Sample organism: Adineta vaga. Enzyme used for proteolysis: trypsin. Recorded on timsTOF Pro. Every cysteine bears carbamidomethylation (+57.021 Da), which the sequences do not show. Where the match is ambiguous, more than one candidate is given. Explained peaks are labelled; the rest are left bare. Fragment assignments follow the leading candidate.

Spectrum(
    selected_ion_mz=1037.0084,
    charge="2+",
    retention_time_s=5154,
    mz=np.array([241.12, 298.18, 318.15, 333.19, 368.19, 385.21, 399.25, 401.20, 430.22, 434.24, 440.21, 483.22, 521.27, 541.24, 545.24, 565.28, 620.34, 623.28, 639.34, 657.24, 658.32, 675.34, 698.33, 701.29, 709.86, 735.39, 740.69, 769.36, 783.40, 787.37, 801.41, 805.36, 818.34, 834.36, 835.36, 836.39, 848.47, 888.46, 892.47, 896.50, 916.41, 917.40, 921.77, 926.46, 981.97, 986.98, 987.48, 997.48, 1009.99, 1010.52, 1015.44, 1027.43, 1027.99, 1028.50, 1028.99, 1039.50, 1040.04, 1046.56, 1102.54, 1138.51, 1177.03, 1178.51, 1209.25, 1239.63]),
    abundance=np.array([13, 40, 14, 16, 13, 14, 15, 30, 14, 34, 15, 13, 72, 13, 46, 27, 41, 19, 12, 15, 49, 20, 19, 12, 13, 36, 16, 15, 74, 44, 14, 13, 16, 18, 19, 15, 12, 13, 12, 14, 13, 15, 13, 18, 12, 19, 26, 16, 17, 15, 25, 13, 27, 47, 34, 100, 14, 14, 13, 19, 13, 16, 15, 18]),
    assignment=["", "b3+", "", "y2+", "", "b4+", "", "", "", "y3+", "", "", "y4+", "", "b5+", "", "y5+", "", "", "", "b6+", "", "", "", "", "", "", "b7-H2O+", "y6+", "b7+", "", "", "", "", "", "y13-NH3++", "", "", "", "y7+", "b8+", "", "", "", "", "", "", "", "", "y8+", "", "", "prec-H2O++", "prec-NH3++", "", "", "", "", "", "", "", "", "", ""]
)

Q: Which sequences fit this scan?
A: TPVSCIEEFNLYVSTWK
Assignment confidence: 98%
Also possible: none close